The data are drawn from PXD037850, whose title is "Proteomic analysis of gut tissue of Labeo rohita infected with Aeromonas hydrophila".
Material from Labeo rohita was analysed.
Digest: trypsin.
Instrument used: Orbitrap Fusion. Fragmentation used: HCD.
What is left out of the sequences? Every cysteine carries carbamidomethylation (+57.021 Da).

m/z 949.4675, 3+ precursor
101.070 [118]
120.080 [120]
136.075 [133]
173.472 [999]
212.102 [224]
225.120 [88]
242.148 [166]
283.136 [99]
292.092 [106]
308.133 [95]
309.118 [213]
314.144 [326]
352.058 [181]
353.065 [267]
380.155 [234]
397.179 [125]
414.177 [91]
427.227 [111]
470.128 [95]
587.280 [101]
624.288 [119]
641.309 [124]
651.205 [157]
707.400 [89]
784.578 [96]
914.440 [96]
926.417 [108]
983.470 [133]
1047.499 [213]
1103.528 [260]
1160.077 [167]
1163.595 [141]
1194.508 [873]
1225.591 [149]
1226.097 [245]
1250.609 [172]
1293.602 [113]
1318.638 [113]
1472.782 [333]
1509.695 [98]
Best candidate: NPNAMLLQLDESAAQHYQDTLFQAK (confidence 90%)
PTMs: none | Monoisotopic mass: 2845.3705 Da | Precursor error: +3.6 ppm | Intensity explained: 36% | Bonds covered: 7 of 24 | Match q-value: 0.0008 | Observed mass: 2845.381 Da
Assignments:
ion	m/z
immonium Q	101.070
immonium F	120.080
immonium Y	136.075
b2	212.102
int. PNA	283.136
b3-H2O	308.133
b3-NH3	309.118
b4-NH3	380.155
b4	397.179
int. PNAM	414.177
b6	641.309
y6	707.400
y16^2	926.417
y19^2	1103.528
y20^2	1160.077
y21^2	1225.591
y21^2 M+1	1226.097
y10	1250.609